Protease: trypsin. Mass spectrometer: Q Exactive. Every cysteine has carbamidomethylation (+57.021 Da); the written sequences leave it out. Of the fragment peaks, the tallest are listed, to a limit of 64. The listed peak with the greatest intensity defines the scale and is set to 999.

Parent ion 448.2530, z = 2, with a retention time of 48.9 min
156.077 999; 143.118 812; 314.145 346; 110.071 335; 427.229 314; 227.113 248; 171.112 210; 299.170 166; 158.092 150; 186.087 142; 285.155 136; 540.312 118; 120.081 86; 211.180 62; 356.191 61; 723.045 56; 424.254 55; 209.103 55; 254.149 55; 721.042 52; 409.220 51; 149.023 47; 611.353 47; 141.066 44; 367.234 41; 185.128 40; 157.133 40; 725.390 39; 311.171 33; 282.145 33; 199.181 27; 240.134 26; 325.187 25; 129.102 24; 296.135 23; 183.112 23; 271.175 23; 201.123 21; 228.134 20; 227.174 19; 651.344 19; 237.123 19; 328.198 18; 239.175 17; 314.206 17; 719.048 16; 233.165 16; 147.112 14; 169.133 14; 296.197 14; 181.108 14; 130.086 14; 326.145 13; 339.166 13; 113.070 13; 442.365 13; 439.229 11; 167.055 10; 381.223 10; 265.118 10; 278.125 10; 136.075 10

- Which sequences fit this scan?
  GLNAILSAH
Confidence: 99%

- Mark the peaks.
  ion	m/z
H immonium	110.071
a2+	143.118
y1+	156.077
int(AI-CO)	157.133
int(NA-CO)	158.092
b2+	171.112
int(LS-H2O)	183.112
int(AI)	185.128
int(NA)	186.087
int(IL-CO)	199.181
int(LS)	201.123
y2-H2O+	209.103
y2+	227.113
int(IL)	227.174
int(LN)	228.134
b3+	285.155
y3-H2O+	296.135
int(ILS-H2O)	296.197
int(LNA)	299.170
y3+	314.145
int(ILS)	314.206
a4+	328.198
b4-NH3+	339.166
b4+	356.191
y4-H2O+	409.220
y4+	427.229
y5+	540.312
y6+	611.353
y7+	725.390

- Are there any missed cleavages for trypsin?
  Count: 0.

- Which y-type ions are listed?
  y1, y2, y3, y4, y5, y6 and y7.